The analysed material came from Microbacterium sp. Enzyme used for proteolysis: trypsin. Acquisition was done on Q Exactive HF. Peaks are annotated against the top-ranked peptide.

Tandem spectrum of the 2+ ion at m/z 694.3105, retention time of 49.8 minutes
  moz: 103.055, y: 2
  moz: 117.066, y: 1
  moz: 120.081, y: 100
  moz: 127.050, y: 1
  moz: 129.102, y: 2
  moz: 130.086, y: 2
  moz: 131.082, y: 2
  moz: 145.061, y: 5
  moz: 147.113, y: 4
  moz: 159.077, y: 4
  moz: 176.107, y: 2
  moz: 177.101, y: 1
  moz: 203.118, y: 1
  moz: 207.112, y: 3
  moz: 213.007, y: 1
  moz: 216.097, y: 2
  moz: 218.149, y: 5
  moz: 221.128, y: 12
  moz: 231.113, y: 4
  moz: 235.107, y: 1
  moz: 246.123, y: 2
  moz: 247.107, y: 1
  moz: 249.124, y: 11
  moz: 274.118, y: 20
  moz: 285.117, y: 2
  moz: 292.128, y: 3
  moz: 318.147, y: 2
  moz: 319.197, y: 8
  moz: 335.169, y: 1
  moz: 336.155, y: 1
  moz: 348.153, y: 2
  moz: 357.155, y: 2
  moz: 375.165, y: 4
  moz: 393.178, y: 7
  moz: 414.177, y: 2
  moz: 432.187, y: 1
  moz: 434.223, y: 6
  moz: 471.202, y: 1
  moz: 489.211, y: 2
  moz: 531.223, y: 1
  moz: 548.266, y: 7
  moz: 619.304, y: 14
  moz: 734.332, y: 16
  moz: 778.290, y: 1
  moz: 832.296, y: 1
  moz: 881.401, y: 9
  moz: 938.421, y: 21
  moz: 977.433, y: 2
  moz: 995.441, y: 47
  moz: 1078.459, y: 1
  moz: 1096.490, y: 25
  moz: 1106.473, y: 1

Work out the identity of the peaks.
117.066 a(2), 120.081 imm. F, 127.050 b(2)-18, 129.102 y(1)-18, 130.086 y(1)-17, 131.082 int. TG-28, 145.061 b(2), 147.113 y(1), 159.077 int. TG, 207.112 int. SF-28, 216.097 int. TGG, 218.149 y(2), 221.128 int. FT-28, 231.113 int. FT-18, 235.107 int. SF, 249.124 int. FT, 274.118 b(3)-18, 292.128 b(3), 318.147 int. SFT-18, 319.197 y(3), 336.155 int. SFT, 375.165 b(4)-18, 393.178 b(4), 432.187 b(5)-18, 434.223 y(4), 489.211 b(6)-18, 548.266 y(5), 619.304 y(6), 734.332 y(7), 881.401 y(8), 938.421 y(9), 977.433 y(10)-18, 995.441 y(10), 1096.490 y(11)

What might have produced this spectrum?
#1 GSFTGGFDANDTAK: 99%

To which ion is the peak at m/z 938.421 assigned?
m/z 938.421 corresponds to y(9), i.e. the last 9 residues (GFDANDTAK), charge 1+.

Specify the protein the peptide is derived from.
BMP family ABC transporter substrate-binding protein (F6W70_15140, A0AAD3X3H5, Microbacterium maritypicum), residues 223 to 236 (not unique: other genes encoding it, 2).

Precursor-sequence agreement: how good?
Calc. m/z 694.3099, error +0.9 ppm.